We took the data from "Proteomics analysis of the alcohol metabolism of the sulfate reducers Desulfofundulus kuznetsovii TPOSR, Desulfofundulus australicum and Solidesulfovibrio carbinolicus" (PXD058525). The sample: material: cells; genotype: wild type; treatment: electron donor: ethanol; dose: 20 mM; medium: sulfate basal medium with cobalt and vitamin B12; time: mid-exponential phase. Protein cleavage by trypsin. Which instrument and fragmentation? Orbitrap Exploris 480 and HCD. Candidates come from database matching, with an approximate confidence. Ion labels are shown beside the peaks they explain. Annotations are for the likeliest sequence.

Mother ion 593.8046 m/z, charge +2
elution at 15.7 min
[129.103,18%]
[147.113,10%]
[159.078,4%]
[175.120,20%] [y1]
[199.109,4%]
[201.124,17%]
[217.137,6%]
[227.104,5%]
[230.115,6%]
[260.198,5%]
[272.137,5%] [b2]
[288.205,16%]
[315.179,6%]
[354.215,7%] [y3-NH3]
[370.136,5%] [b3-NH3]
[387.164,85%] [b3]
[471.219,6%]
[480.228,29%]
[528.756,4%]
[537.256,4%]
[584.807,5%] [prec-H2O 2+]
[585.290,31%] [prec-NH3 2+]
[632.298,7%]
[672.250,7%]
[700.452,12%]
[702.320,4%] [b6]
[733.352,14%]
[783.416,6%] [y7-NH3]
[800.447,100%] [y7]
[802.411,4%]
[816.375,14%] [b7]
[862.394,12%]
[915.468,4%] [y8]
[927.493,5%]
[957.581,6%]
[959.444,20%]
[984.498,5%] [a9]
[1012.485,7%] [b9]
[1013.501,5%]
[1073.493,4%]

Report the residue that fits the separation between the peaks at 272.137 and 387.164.
Gap of 115.027 observed, consistent with residue mass 115.027 for aspartate (D).

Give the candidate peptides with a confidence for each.
RDDPFANPVR 0.99

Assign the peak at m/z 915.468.
It is y8 at m/z 915.468: the last 8 residues (DPFANPVR), charge 1+.